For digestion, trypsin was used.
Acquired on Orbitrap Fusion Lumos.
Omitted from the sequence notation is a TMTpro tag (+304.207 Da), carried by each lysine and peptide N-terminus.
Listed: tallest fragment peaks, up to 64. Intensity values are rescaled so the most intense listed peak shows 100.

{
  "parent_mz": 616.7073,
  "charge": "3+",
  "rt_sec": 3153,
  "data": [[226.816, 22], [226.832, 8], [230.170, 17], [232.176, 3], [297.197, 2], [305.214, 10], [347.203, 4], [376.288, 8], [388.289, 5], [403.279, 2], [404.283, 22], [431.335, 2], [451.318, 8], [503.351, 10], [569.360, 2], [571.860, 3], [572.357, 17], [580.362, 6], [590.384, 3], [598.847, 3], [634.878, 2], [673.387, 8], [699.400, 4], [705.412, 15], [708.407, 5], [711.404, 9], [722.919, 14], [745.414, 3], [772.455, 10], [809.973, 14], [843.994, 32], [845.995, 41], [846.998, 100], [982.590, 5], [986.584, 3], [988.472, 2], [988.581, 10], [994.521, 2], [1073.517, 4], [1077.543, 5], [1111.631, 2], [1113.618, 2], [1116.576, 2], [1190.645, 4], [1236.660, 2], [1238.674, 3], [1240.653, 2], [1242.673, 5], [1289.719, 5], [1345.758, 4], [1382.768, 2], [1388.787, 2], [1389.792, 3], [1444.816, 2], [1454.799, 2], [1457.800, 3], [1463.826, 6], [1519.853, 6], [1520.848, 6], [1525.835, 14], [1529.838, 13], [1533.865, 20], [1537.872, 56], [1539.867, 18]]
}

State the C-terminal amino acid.
K, lysine.

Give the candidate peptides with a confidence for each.
VVSDKMEK - 0.99

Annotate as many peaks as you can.
mz,ion
305.214,tag ion
347.203,y3-H2O^2
376.288,a1
404.283,b1
451.318,y1
503.351,b2
569.360,b5^2
572.357,y4^2
580.362,y2
590.384,b3
634.878,b6^2
673.387,y6^2
699.400,b7^2
705.412,b4
711.404,y3
722.919,y7^2
1345.758,y6

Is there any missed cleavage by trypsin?
Cleavage was missed after K5, for a total of 1.